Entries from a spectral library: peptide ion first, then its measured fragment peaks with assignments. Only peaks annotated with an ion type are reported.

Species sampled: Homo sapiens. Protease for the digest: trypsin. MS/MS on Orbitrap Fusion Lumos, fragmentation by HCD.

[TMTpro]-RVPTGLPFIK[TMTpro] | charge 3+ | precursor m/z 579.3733
  120.080 ... 32 immonium F
  305.214 ... 28 tag ion
  404.766 ... 15 y4^2
  408.256 ... 21 b5^2
  451.319 ... 100 y1
  464.798 ... 41 b6^2
  513.324 ... 27 b7^2
  543.356 ... 18 b2-NH3
  564.403 ... 53 y2
  586.858 ... 43 b8^2
  643.401 ... 18 b9^2
  711.471 ... 36 y3
  798.478 ... 25 b5-NH3
  808.524 ... 68 y4
  815.503 ... 22 b5
  900.593 ... 72 a6
  911.562 ... 20 b6-NH3
  928.588 ... 53 b6
  1144.713 ... 23 a8
  1172.709 ... 18 b8
  1257.797 ... 27 y9-H2O
  1285.792 ... 19 b9
ID confidence: very high

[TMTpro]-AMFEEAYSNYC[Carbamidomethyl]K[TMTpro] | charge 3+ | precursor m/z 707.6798
  120.080 ... 19 immonium F
  136.075 ... 100 immonium Y
  202.082 ... 9 internal SN
  223.107 ... 4 internal YS-CO
  233.092 ... 6 internal YS-H2O
  241.082 ... 6 internal EE-H2O
  251.102 ... 4 internal YS
  259.092 ... 14 internal EE
  277.118 ... 11 internal FE
  305.214 ... 13 tag ion
  306.179 ... 6 y2^2
  347.134 ... 4 internal YSN-H2O
  348.256 ... 5 a1
  365.145 ... 9 internal YSN
  376.252 ... 23 b1
  387.710 ... 3 y3^2
  451.320 ... 69 y1
  479.297 ... 4 a2
  507.292 ... 58 b2
  611.350 ... 87 y2
  626.365 ... 7 a3
  654.360 ... 65 b3
  755.407 ... 8 a4
  774.413 ... 27 y3
  783.402 ... 83 b4
  871.428 ... 6 y4-NH3
  884.449 ... 8 a5
  888.456 ... 14 y4
  912.444 ... 87 b5
  955.486 ... 8 a6
  958.461 ... 12 y5-NH3
  965.470 ... 6 b6-H2O
  975.487 ... 14 y5
  983.481 ... 83 b6
  1121.525 ... 4 y6-NH3
  1146.546 ... 6 b7
  1215.564 ... 3 b8-H2O
ID confidence: very high

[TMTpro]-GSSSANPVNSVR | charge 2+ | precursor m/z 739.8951
  158.092 ... 7 y1-NH3
  175.118 ... 44 y1
  274.187 ... 11 y2
  305.214 ... 7 tag ion
  311.171 ... 23 internal NPV
  361.218 ... 11 y3
  362.235 ... 10 b1
  398.203 ... 7 internal PVNS
  449.267 ... 6 b2
  458.234 ... 16 y4-NH3
  475.261 ... 12 y4
  536.298 ... 6 b3
  623.331 ... 15 b4
  654.355 ... 21 y6-NH3
  671.382 ... 41 y6
  694.368 ... 25 b5
  730.892 ... 9 precursor-H2O^2
  731.384 ... 9 precursor-NH3^2
  768.398 ... 18 y7-NH3
  780.416 ... 6 a6
  785.424 ... 16 y7
  808.410 ... 100 b6
  856.460 ... 14 y8
  905.461 ... 6 b7
  943.493 ... 20 y9
  1004.530 ... 13 b8
  1030.524 ... 13 y10
  1117.554 ... 17 y11
  1118.577 ... 6 b9
ID confidence: very high

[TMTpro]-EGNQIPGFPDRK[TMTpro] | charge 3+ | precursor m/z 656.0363
  300.130 ... 6 internal GNQ
  304.214 ... 9 y2^2
  305.214 ... 11 tag ion
  401.741 ... 4 y4-NH3^2
  406.262 ... 4 a1
  434.257 ... 17 b1
  451.320 ... 12 y1
  491.278 ... 6 b2
  560.825 ... 16 y7^2
  590.394 ... 5 y2-NH3
  605.321 ... 17 b3
  607.420 ... 10 y2
  705.384 ... 9 a4
  733.379 ... 42 b4
  766.926 ... 9 y11^2
  802.473 ... 13 y4-NH3
  818.468 ... 9 a5
  819.499 ... 8 y4
  846.462 ... 26 b5
  1023.588 ... 7 y6
  1103.614 ... 16 y7-NH3
  1120.641 ... 100 y7
  1233.725 ... 9 y8
  1532.843 ... 4 y11
ID confidence: very high

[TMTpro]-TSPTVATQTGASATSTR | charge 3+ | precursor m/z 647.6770
  159.076 ... 5 internal TG
  173.091 ... 8 internal AT
  175.118 ... 15 y1
  212.102 ... 8 internal TQ-H2O
  230.113 ... 14 internal TQ
  313.150 ... 6 internal TQT-H2O
  331.160 ... 4 internal TQT
  363.196 ... 7 y3
  406.261 ... 18 b1
  464.245 ... 10 y4
  475.283 ... 9 b2-H2O
  493.293 ... 49 b2
  535.282 ... 18 y5
  622.313 ... 35 y6
  663.399 ... 6 a4
  673.382 ... 72 b4-H2O
  691.393 ... 100 b4
  693.350 ... 19 y7
  732.358 ... 5 y8-H2O
  750.371 ... 77 y8
  762.466 ... 9 a5
  772.450 ... 7 b5-H2O
  790.460 ... 40 b5
  833.410 ... 8 y9-H2O
  851.418 ... 74 y9
  861.498 ... 31 b6
  944.533 ... 5 b7-H2O
  961.466 ... 11 y10-H2O
  962.451 ... 12 y10-NH3
  962.548 ... 7 b7
  979.476 ... 27 y10
  1062.512 ... 8 y11-H2O
  1063.511 ... 9 y11-H2O 13C
  1080.524 ... 20 y11
  1133.554 ... 9 y12-H2O
  1151.562 ... 8 y12
ID confidence: very high